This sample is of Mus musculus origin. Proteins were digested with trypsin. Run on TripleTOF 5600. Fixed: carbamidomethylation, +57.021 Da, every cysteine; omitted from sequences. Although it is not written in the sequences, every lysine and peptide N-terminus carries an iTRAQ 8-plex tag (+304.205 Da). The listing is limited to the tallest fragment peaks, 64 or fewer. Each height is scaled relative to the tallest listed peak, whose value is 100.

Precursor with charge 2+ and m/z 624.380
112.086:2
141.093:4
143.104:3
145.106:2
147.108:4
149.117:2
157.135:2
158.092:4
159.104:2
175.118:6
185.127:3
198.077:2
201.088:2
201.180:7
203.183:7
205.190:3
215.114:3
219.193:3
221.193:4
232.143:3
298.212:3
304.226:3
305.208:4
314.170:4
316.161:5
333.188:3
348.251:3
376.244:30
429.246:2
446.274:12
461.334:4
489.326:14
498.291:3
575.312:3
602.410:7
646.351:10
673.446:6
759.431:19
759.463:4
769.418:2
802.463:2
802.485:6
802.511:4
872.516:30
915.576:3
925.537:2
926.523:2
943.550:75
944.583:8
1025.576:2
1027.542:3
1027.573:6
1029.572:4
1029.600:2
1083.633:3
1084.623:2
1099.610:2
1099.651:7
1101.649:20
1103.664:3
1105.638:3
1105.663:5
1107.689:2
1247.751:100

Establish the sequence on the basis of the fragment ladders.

From precursor m/z 624.380 and charge 2+, the neutral mass comes to 1246.745 Da.

The y ladder begins at 19.018 (water plus a proton) and is read from the C-terminus:
y1 175.118: +156.100 = R
y2 232.143: +57.025 = G
y3 333.188: +101.045 = T
y4 446.274: +113.086 = L/I
y5 575.312: +129.038 = E
y6 646.351: +71.039 = A
y7 759.431: +113.080 = L/I
y8 872.516: +113.085 = L/I
Subtracting the last y ion from MH+: 375.24 = A with the terminal +304.21

The b ions, taken from the N-terminus, build up from a proton (1.007):
b1 376.244: +375.237 = A with the terminal +304.21
b2 489.326: +113.082 = L/I
b3 602.410: +113.084 = L/I
b4 673.446: +71.036 = A
b5 802.485: +129.039 = E
b6 915.576: +113.091 = L/I
Taking water and the last b ion from MH+ leaves 314.17 = a stretch that the mass alone does not identify

Assigned peptide AILAELTGR, theoretical mass 1246.755 Da. The mass differences alone cannot distinguish L from I.

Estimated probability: 0.99
Peaks accounted for: imm. R-NH3 at 112.09, y1-NH3 at 158.09, y1 at 175.12, y2-NH3 at 215.11, y2 at 232.14, internal ILA at 298.21, internal LAE at 314.17, y3-NH3 at 316.16, y3 at 333.19, a1 at 348.25, b1 at 376.24, y4-NH3 at 429.25, y4 at 446.27, a2 at 461.33, b2 at 489.33, y5 at 575.31, b3 at 602.41, y6 at 646.35, b4 at 673.45, y7 at 759.43, b5 at 802.49, y8 at 872.52, b6 at 915.58, precursor at 1247.75